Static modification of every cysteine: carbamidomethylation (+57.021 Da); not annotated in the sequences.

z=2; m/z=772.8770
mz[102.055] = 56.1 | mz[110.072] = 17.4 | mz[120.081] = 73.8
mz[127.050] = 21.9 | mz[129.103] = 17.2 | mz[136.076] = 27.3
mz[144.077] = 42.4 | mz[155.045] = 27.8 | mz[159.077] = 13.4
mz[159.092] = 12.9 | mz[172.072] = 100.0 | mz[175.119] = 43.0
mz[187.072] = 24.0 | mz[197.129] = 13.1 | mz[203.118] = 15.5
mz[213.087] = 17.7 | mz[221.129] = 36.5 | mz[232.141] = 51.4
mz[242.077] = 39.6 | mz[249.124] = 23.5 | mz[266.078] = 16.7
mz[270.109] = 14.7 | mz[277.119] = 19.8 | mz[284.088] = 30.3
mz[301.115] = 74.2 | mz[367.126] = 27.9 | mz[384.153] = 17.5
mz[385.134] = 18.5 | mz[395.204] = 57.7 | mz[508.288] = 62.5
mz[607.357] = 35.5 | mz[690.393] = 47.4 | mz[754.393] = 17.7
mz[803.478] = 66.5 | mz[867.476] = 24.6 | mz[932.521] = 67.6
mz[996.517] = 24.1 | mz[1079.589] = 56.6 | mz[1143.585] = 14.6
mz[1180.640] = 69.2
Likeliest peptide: NGETFQ[+0.9840]LM[+15.9949]VLYGR (secure, 99%)
Precursor mass error: +3.5 ppm
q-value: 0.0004
Ions assigned: y1 +R 175.119; y2 +G 232.141; y3 +Y 395.204; y4 +L 508.288; y5 +V 607.357; y6 +M[+15.9949] 754.393; y7 +L 867.476; y8 +Q[+0.9840] 996.517; y9 +F 1143.585; b2 +NG 172.072; b3 +E 301.115; y6-CH4SO 690.393; y7-CH4SO 803.478; y8-CH4SO 932.521; y9-CH4SO 1079.589; y10-CH4SO 1180.640; b2-NH3 155.045; b3-NH3 284.088; b4-H2O 384.153; b4-NH3 385.134; a2 144.077; internal GE-CO 159.077; internal GE 187.072; internal TF-CO 221.129; internal TF 249.124; internal FQ[+0.9840] 277.119; imm E 102.055; imm F 120.081; imm Y 136.076

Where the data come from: organism=Rattus norvegicus. Experimental condition: method: nanoLC-MS/MS, data-dependent acquisition, label-free. Digestion protease: trypsin.